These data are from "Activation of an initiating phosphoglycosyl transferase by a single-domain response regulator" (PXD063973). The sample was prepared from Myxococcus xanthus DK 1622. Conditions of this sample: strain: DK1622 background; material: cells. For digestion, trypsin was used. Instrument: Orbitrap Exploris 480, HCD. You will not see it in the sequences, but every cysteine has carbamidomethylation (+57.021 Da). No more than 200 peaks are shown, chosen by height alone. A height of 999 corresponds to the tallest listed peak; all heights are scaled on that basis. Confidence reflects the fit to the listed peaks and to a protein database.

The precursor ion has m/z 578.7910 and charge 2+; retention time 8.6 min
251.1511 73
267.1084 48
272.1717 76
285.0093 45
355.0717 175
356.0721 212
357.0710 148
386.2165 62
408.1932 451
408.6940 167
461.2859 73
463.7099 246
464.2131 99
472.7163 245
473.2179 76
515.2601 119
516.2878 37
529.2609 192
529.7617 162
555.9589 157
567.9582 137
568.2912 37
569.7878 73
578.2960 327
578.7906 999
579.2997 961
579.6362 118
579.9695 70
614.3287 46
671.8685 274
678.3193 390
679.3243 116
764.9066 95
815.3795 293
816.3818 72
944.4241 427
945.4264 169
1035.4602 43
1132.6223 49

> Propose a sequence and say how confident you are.
VIEHYENPR
Confidence: 0.99
Other candidates: none close

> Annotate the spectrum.
mz,ion
272.1717,y2
386.2165,y3
515.2601,y4
678.3193,y5
815.3795,y6
408.1932,y6 2+
944.4241,y7
472.7163,y7 2+
529.2609,y8 2+
463.7099,y7-H2O 2+
569.7878,p-H2O 2+
578.7906,p 2+
267.1084,int(EH)
408.6940,y6 2+ isotope
464.2131,y7-H2O 2+ isotope
473.2179,y7 2+ isotope
529.7617,y8 2+ isotope
679.3243,y5 isotope
816.3818,y6 isotope
945.4264,y7 isotope